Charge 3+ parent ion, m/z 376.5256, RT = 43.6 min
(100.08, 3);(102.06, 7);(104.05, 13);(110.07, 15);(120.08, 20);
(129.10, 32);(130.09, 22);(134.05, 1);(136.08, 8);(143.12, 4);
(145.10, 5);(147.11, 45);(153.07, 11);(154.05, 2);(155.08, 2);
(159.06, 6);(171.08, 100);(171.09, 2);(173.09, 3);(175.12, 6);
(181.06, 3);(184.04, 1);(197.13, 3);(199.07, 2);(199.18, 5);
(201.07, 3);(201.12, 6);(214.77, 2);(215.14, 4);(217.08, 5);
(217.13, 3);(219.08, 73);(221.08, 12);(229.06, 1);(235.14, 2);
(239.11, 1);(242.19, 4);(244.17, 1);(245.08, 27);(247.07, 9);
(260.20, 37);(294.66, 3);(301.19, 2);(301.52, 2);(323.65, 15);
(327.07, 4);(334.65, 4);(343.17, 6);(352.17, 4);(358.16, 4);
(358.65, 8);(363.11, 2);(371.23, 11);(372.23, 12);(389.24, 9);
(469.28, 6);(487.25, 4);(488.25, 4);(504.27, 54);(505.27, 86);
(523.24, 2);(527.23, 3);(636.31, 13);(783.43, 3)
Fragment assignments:
147.11 y1 +K
244.17 y2 +P
301.19 y3 +G
372.23 y4 +A
469.28 y5 +P
235.14 y5++
129.10 y1-H2O
130.09 y1-NH3
217.13 a2
110.07 imm. H
120.08 imm. F
136.08 imm. Y
Best candidate: PFYNHPAGPK (confidence 60%)

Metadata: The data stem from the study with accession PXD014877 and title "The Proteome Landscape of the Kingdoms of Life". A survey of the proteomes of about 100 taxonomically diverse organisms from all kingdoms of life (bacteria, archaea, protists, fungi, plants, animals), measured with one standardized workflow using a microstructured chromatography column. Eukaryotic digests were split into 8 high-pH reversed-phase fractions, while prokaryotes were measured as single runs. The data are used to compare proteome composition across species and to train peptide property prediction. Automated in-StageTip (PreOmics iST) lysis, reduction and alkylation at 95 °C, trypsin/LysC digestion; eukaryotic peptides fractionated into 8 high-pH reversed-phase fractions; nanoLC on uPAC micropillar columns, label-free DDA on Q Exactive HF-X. Recorded for this sample: organism: Gallus gallus; fraction: high-pH fraction 7. The proteins underwent trypsin digestion. Tandem mass spectra were obtained by HCD.